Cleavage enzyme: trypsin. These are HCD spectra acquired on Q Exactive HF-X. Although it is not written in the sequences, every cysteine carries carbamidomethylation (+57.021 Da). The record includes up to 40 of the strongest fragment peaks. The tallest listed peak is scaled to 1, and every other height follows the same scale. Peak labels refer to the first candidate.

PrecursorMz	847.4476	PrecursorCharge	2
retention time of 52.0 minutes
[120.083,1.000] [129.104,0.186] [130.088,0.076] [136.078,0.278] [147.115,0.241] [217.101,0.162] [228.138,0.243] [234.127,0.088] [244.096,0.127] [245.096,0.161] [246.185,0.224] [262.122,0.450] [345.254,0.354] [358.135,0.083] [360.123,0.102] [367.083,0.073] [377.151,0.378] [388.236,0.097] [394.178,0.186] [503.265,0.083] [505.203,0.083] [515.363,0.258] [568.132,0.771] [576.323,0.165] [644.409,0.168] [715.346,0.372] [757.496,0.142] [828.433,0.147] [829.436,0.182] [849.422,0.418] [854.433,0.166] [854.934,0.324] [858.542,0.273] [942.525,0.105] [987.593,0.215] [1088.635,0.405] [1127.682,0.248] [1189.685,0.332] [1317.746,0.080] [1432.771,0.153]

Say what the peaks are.
- 147.115: y1
- 246.185: y2
- 345.254: y3
- 515.363: y5
- 644.409: y6
- 757.496: y7
- 858.542: y8
- 987.593: y9
- 1088.635: y10
- 1189.685: y11
- 1317.746: y12
- 1432.771: y13
- 262.122: b2
- 377.151: b3
- 129.104: y1-H2O
- 130.088: y1-NH3
- 245.096: b2-NH3
- 360.123: b3-NH3
- 234.127: a2
- 244.096: DQ internal
- 120.083: imm. F

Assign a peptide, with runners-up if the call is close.
FNDQTTETLEGIVVK
P(correct): 0.99
Another precursor seems to contribute: GALKEEANAEGYESFIIPDDVGGR, 3+, precursor 846.42. Ions: y4 388.236, y5 503.265, y7 715.346, y8 828.433